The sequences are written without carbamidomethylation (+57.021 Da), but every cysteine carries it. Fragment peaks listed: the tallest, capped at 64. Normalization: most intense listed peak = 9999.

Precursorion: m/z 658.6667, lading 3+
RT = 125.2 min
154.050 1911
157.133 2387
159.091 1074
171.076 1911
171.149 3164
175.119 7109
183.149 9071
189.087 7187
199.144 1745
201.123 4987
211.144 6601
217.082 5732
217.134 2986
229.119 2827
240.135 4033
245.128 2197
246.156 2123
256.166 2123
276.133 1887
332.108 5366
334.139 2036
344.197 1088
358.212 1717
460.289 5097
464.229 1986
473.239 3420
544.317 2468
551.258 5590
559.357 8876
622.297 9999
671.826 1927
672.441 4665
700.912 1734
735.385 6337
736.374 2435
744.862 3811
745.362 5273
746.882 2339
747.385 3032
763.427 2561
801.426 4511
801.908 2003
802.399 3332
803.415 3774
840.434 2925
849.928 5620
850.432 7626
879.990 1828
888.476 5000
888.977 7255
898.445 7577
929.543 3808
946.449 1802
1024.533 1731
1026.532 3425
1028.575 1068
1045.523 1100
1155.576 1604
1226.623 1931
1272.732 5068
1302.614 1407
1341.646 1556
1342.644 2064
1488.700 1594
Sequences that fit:
  GAFPLFDAEKYLASGTMR (99%)
PTMs: none | Molecular formula: C90H136N22O26S | Calculated monoisotopic mass: 1972.9717 Da | Precursor error: +3.3 ppm | Bond coverage: 12 of 17 | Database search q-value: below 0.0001 | Taxon: Ruegeria pomeroyi | Neutral mass: 1972.978 Da | Stretches of unproven order: G1-F3, P4-L5, G15-M17
Peak labels: y1 = 175.119, b3 = 276.133, int FDA = 334.139, int FPL = 358.212, y4 = 464.229, int PLFD = 473.239, y5 = 551.258, y6 = 622.297, y7 = 735.385, y13++ = 744.862, y13++ isotope = 745.362, b14-H2O++ = 746.882, b14-H2O++ isotope = 747.385, y15++ = 849.928, y15++ isotope = 850.432, y8 = 898.445, y9 = 1026.532, y10 = 1155.576, y11 = 1226.623, y12 = 1341.646, y12 isotope = 1342.644, y13 = 1488.700
Probably co-isolated: SEDLEKPFVQELVTLAR, charge 3, m/z 658.69; its peaks: b2 = 217.082, y2 = 246.156, b3 = 332.108, y4 = 460.289, y5 = 559.357, y6 = 672.441, y8 = 929.543, b8 = 946.449, b9 = 1045.523, y11 = 1272.732, b11 = 1302.614

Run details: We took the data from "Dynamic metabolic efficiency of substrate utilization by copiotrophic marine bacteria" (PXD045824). The study's record names Alteromonas macleodii and Ruegeria pomeroyi DSS-3. The sample: strain: DSS-3; material: cells; medium: acetate. The digesting enzyme was trypsin. MS/MS acquired on Orbitrap Fusion.